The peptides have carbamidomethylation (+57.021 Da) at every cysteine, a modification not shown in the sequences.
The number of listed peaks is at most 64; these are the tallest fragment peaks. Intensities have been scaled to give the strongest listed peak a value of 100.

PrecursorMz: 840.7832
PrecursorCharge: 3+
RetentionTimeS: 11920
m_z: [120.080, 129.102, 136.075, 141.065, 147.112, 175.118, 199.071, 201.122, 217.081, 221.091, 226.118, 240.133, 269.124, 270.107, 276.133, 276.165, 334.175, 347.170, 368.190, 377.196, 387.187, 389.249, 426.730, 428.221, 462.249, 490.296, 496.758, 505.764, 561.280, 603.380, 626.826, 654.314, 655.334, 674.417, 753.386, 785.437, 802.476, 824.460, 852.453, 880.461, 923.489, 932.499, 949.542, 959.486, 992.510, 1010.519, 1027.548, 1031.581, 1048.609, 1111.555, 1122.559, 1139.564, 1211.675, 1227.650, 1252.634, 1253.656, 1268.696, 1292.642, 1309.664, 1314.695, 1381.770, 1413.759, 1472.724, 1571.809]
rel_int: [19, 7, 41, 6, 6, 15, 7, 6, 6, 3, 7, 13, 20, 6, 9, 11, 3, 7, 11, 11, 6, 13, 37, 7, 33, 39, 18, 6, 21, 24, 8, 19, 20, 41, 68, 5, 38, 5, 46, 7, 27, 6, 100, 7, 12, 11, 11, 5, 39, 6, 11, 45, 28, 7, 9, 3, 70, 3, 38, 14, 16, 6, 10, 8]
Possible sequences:
- (+43.01)-LRDPEVVASELGYVFQAITLTR - secure, 99%
Calculated monoisotopic mass: 2519.3384 Da
Protein: Uroporphyrinogen decarboxylase (UROD, P06132)
Protein's organism: Homo sapiens
Observed mass: 2519.328 Da
Identified fragments: 949.54 -> y8; 1268.70 -> y11; 753.39 -> b6; 852.45 -> b7; 1139.56 -> b10; 136.08 -> immonium Y; 674.42 -> y6; 1048.61 -> y9; 490.30 -> y4; 802.48 -> y7; 1309.66 -> b12; 426.73 -> b7++; 462.25 -> b8++; 1211.68 -> y10; 923.49 -> b8; 603.38 -> y5; 561.28 -> b10-H2O++; 655.33 -> b12++; 654.31 -> b5; 120.08 -> immonium F; 496.76 -> b9-H2O++; 1381.77 -> y12; 175.12 -> y1; 389.25 -> y3; 992.51 -> b9-H2O; 377.20 -> b6++; 276.17 -> y2; 1010.52 -> b9; 368.19 -> b6-H2O++; 1472.72 -> b13; 1252.63 -> b11; 276.13 -> internal FQ; 1571.81 -> b14; 626.83 -> b11++; 959.49 -> b17++; 347.17 -> internal FQA; 428.22 -> b3; 199.07 -> internal SE-H2O; 129.10 -> a1; 217.08 -> internal SE; 387.19 -> internal VASE; 505.76 -> b9++; 1031.58 -> y9-NH3; 824.46 -> a7; 221.09 -> internal GY; 1292.64 -> b12-NH3; 334.18 -> internal LGY

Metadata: The sample is from Homo sapiens. Conditions of this sample: run type: fraction series; strain: HEK293; material: cells; dose: 1 mg peptide; fraction: 01. The digest was prepared with trypsin. Tandem mass spectra were obtained by HCD.